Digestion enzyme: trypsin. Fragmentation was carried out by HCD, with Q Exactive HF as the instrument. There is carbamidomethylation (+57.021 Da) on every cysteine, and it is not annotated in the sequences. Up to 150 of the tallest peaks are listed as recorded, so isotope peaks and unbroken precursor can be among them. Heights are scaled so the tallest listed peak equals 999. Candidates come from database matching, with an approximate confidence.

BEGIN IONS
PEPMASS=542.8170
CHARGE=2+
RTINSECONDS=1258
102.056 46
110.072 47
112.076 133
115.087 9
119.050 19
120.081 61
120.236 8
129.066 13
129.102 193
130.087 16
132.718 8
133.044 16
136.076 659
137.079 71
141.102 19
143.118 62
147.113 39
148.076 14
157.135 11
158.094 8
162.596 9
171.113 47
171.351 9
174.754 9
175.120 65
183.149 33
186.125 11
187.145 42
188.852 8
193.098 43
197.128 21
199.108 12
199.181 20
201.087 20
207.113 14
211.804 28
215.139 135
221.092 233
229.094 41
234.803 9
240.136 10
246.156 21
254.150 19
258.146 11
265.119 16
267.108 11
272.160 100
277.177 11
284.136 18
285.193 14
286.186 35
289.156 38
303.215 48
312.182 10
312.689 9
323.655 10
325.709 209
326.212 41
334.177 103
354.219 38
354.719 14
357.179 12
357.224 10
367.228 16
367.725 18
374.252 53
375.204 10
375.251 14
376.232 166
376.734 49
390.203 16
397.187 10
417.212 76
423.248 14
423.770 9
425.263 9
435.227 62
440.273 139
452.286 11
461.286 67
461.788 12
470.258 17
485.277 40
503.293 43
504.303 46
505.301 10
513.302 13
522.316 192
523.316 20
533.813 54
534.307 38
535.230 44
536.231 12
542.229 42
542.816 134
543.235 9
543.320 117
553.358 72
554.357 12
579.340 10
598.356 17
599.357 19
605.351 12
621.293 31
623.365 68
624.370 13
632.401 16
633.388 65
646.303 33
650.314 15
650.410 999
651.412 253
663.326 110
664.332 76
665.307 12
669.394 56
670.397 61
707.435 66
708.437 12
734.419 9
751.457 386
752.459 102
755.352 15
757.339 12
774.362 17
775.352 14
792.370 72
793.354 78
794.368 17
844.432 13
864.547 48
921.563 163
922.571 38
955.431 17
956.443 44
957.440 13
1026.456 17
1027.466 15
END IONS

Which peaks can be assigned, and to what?
147.113 (y1), 303.215 (y2), 440.273 (y3), 553.358 (y4), 650.410 (y5), 325.709 (y5²⁺), 751.457 (y6), 376.232 (y6²⁺), 864.547 (y7), 921.563 (y8), 461.286 (y8²⁺), 221.092 (b2), 334.177 (b3), 435.227 (b4), 129.102 (y1-H2O), 130.087 (y1-NH3), 286.186 (y2-NH3), 423.248 (y3-NH3), 633.388 (y5-NH3), 367.228 (y6-H2O²⁺), 423.770 (y7-H2O²⁺), 417.212 (b4-H2O), 193.098 (a2), 533.813 (prec-H2O²⁺), 534.307 (prec-NH3²⁺), 542.816 (prec²⁺), 143.118 (internal GI-CO), 171.113 (internal GI), 187.145 (internal IT-CO), 197.128 (internal IT-H2O), 199.108 (internal TP), 215.139 (internal IT), 254.150 (internal GIT-H2O), 272.160 (internal GIT), 504.303 (internal PIHR), 110.072 (imm. H), 136.076 (imm. Y), 137.079 (imm. Y isotope), 326.212 (y5²⁺ isotope), 376.734 (y6²⁺ isotope), 461.788 (y8²⁺ isotope), 543.320 (prec²⁺ isotope), 554.357 (y4 isotope), 651.412 (y5 isotope), 752.459 (y6 isotope), 922.571 (y8 isotope)

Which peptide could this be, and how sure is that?
YGITPIHRK
Posterior probability: 99%